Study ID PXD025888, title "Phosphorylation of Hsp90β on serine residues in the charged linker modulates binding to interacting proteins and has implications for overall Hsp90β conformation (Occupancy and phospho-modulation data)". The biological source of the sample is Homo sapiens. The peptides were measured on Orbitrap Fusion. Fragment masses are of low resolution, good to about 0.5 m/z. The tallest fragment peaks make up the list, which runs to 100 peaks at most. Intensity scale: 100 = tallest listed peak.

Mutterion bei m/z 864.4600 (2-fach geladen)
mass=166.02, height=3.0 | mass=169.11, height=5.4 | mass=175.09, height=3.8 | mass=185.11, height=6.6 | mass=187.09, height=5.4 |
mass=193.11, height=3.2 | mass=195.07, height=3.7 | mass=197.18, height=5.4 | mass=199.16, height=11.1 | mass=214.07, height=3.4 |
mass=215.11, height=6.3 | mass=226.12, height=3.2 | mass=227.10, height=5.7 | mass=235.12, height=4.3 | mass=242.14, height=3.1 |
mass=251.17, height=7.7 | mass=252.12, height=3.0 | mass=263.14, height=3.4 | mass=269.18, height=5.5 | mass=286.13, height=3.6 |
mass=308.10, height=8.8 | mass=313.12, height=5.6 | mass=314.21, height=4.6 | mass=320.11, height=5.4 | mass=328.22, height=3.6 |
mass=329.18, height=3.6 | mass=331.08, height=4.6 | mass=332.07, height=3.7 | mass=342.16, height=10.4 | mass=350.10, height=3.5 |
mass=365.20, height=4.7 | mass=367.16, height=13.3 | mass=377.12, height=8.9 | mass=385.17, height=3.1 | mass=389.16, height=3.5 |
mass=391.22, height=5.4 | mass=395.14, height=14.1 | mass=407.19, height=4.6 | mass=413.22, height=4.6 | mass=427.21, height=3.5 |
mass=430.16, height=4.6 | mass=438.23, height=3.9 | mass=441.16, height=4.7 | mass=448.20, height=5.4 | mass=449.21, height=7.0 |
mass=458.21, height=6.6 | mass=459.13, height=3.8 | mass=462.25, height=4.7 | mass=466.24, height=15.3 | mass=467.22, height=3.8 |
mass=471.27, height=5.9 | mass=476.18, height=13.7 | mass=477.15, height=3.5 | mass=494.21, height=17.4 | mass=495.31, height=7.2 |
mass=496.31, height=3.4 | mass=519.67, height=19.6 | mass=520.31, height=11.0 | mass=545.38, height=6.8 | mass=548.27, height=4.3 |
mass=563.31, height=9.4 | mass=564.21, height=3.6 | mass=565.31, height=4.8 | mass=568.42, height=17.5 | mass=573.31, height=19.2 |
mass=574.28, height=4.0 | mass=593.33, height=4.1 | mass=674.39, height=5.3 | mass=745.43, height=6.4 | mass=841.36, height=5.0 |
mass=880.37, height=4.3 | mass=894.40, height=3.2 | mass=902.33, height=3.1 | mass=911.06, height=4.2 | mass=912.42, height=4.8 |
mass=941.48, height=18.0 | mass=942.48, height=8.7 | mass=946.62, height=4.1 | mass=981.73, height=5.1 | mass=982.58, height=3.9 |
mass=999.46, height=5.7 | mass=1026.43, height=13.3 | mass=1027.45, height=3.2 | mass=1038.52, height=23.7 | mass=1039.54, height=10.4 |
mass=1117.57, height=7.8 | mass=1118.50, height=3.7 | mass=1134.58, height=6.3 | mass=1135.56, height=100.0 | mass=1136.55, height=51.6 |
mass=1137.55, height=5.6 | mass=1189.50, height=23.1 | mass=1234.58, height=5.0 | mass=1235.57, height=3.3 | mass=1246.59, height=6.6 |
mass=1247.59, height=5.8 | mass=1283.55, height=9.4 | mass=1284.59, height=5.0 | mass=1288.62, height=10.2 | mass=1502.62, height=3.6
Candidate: VSSGYVPPPVATPFSSK(+8)
Estimated probability: 99%
Modified residues: a heavy SILAC label on K17; Elemental formula: C74[13C]6H122N16[15N]2O24; Mass error: +1.9 ppm; Protein match: Zyxin (ZYX, Q15942); Residues: 168-184; Species: Homo sapiens
Annotated peaks:
169.11 → b2-H2O
187.09 → b2
242.14 → y2
313.12 → b4-H2O
329.18 → y3
331.08 → b4
458.21 → y4-H2O
466.24 → a5
476.18 → y4 or b5-H2O
494.21 → b5
495.31 → b5 iso1
519.67 → y10^2
565.31 → a6
568.42 → y11^2
573.31 → y5
574.28 → y5 iso1
593.33 → b6
674.39 → y6
745.43 → y7
941.48 → y9
942.48 → y9 iso1
1026.43 → a11
1038.52 → y10
1039.54 → y10 iso1
1117.57 → y11-H2O
1135.56 → y11
1136.55 → y11 iso1